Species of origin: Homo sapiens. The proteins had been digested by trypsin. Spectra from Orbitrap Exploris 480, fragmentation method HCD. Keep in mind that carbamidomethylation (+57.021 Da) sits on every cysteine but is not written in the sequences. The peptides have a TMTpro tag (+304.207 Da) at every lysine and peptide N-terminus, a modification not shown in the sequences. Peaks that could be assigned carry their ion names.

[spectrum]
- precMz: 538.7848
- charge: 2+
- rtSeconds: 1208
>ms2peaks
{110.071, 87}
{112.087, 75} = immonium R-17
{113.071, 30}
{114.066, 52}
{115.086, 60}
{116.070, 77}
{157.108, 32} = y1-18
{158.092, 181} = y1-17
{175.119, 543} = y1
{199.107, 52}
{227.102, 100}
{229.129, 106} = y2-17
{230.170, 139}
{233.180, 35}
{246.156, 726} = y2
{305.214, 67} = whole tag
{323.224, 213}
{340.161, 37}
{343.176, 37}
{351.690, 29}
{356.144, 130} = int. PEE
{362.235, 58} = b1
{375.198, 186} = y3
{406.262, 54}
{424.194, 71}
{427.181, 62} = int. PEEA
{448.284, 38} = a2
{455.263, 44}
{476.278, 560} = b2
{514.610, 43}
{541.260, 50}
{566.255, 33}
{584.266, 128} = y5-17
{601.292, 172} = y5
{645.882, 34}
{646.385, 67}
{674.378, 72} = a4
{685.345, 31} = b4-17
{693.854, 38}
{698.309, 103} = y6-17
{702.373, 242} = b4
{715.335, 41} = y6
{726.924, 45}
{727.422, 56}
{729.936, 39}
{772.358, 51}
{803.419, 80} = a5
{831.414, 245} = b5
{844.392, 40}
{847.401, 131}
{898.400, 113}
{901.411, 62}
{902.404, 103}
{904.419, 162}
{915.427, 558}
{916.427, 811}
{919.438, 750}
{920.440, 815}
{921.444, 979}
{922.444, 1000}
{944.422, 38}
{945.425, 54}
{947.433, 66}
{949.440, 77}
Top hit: GNPEEAR
Certainty: 0.99
Other possibilities: n/a
Modifications: only the fixed ones; Formula: C38[13C]7H74N12[15N]2O16; Theoretical neutral mass: 1075.5583 Da; Intensity explained: 35%; Protein's organism: Homo sapiens; Observed mass: 1075.555 Da